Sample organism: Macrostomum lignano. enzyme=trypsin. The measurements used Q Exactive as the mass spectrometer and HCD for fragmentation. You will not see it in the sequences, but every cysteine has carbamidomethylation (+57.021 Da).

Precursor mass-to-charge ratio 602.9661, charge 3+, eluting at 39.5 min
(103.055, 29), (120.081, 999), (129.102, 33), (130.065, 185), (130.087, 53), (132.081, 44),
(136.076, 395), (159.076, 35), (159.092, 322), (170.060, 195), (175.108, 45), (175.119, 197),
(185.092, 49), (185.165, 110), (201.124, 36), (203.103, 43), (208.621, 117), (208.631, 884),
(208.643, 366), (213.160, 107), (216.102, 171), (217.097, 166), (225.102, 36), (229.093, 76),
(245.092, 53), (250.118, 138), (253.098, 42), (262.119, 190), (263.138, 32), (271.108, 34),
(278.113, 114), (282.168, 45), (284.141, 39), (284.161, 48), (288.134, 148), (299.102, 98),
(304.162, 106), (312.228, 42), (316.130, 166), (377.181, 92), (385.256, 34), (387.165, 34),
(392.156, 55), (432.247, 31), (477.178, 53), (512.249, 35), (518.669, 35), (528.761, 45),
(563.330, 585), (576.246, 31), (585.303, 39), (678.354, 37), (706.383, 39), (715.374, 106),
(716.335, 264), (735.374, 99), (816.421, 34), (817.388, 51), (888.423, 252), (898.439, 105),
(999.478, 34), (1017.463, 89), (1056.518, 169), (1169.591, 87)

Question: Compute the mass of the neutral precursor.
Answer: The calculation (m/z − 1.00728) × 3 returns 1805.876 Da.

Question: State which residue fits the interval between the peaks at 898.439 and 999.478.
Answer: The match is threonine (T): gap 101.039, residue mass 101.048.

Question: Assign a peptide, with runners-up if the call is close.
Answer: FNNYVLGTYGDPYKR, 99%

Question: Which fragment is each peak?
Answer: 175.119 = y1; 563.330 = y4; 282.168 = y4++; 678.354 = y5; 735.374 = y6; 898.439 = y7; 999.478 = y8; 1056.518 = y9; 528.761 = y9++; 1169.591 = y10; 585.303 = y10++; 262.119 = b2; 245.092 = b2-NH3; 377.181 = internal NYV; 392.156 = internal NNY; 120.081 = F immonium; 136.076 = Y immonium

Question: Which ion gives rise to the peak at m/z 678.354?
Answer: m/z 678.354 is due to y5, that is, the last 5 residues (DPYKR), charge 1+.

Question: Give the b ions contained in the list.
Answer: b2.

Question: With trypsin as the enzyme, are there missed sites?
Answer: Yes, 1: after K14.

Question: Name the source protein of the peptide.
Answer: VWFA domain-containing protein (A0A1I8J3N9), residues 626 to 640 (not unique: other genes encoding it, 2).